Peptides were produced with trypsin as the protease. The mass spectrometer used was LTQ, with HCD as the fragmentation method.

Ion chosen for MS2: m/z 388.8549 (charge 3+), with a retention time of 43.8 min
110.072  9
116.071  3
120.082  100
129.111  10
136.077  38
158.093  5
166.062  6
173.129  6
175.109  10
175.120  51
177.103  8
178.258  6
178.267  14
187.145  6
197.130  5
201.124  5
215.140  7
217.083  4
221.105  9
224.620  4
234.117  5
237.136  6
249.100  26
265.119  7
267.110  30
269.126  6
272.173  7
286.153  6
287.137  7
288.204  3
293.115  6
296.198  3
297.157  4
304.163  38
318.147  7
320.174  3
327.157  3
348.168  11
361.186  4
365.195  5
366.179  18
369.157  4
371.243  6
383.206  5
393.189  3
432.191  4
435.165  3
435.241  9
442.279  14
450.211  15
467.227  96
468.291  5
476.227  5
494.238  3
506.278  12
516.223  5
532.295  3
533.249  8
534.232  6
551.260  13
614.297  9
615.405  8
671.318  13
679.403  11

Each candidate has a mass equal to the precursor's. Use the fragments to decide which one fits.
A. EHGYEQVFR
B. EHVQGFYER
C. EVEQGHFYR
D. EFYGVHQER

EHVQGFYER, candidate B.

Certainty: high
Ions assigned:
imm H: 110.072
imm F: 120.082
imm Y: 136.077
y1-NH3: 158.093
y1: 175.120
y3^2+: 234.117
internal HV: 237.136
b2-H2O: 249.100
internal YE-CO: 265.119
b2: 267.110
y2-H2O: 286.153
y2-NH3: 287.137
internal YE: 293.115
y2: 304.163
y5-H2O^2+: 327.157
b3-H2O: 348.168
internal HVQ: 365.195
b3: 366.179
y3: 467.227
b4-H2O: 476.227
b4: 494.238
b5-H2O: 533.249
b5-NH3: 534.232
b5: 551.260
y4: 614.297
y5: 671.318